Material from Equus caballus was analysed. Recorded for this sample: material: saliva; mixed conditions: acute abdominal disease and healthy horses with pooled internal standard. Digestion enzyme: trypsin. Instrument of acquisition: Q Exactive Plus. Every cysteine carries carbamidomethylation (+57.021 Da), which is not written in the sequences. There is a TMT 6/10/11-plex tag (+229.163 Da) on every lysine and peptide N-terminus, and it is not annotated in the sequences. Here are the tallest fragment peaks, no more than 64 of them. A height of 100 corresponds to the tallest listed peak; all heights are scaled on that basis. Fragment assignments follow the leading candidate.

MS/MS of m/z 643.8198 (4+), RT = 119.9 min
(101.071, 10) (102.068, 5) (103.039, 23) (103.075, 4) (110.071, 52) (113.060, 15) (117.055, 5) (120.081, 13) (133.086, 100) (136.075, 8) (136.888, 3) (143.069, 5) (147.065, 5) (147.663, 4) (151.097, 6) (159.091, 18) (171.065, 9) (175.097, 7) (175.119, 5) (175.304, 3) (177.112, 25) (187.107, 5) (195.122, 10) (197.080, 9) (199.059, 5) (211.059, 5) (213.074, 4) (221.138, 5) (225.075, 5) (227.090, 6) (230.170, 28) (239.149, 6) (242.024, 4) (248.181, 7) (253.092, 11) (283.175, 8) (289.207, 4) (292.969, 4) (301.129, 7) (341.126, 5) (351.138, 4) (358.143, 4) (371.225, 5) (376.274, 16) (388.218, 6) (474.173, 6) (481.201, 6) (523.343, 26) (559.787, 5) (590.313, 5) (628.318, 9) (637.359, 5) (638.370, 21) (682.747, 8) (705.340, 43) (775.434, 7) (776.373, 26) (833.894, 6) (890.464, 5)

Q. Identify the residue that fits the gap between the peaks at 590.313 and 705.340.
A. Gap 115.027: aspartate (D), residue mass 115.027.

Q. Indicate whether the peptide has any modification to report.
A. No modification to report.

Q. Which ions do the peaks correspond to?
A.
376.274,y1+
523.343,y2+
638.370,y3+
775.434,y4+
388.218,y4++
559.787,y7++
628.318,y8++
590.313,b3+
705.340,b4+
776.373,b5+
833.894,y11-NH3++
289.207,a1+
481.201,internal HDEV
101.071,Imm-Q
110.071,Imm-H
120.081,Imm-F
159.091,Imm-W
230.170,tag ion

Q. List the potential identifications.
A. SWSDAIQNWHDEVHDFK (secure, 99%)

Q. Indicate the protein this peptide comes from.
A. Cysteine-rich secretory protein 3 (CRISP3, O19010), residues 108 to 124; it is shared, with other genes numbering 1.

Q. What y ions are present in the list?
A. y1, y2, y3, y4, y7 and y8.